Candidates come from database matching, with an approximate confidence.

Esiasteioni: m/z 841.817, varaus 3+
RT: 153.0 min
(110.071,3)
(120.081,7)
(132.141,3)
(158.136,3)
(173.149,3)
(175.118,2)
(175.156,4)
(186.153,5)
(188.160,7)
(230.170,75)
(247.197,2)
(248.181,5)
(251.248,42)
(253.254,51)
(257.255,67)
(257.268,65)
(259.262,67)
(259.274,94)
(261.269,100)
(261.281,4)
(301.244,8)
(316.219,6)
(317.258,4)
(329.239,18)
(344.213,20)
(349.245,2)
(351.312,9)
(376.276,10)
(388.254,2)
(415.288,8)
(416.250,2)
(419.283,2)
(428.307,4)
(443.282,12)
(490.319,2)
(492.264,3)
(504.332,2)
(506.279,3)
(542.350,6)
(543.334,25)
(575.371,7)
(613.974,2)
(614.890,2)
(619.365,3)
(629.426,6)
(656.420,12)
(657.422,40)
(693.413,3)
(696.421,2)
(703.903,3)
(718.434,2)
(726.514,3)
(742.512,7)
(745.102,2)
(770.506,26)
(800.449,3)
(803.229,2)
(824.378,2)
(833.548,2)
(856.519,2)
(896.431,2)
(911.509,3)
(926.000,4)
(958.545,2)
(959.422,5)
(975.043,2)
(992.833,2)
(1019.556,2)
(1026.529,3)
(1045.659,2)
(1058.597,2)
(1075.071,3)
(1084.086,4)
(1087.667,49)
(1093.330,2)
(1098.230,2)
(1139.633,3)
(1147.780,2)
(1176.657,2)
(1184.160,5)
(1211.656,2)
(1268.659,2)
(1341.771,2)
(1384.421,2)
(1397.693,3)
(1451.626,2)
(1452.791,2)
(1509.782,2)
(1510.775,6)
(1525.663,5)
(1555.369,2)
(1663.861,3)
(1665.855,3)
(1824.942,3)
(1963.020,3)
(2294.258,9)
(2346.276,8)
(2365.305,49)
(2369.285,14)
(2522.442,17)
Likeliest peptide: [+229.1629]-NVVNK[+229.1629]LEEISNEVAQK[+229.1629] and a sodium ion in place of a proton (+21.982 Da), position not fixed by the fragments (tentative, 40%) / none of these (tentative, 60%)
Measured neutral mass: 2522.429 Da
Peak assignments:
376.276	y1
504.332	y2
575.371	y3
1026.529	y7
1139.633	y8
1268.659	y9
1397.693	y10
1510.775	y11
344.213	b1
443.282	b2
542.350	b3
975.043	b13 2+
657.422	y4-NH3
926.000	y12-NH3 2+
316.219	a1
415.288	a2
230.170	intact tag

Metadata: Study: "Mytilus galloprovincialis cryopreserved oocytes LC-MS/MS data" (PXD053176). Organism of origin: Mytilus galloprovincialis. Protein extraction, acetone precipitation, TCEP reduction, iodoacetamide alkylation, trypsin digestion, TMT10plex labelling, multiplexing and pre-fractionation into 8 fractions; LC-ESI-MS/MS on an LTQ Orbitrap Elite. Sample conditions: material: oocytes; multiplexed conditions: seawater control, DMSO 1.5 M, ethylene glycol 1.5 M, each cryoprotectant with flash freezing or monitored slow freezing; fraction: 6. The peptides come from proteins digested with trypsin. Which instrument? LTQ Orbitrap Elite.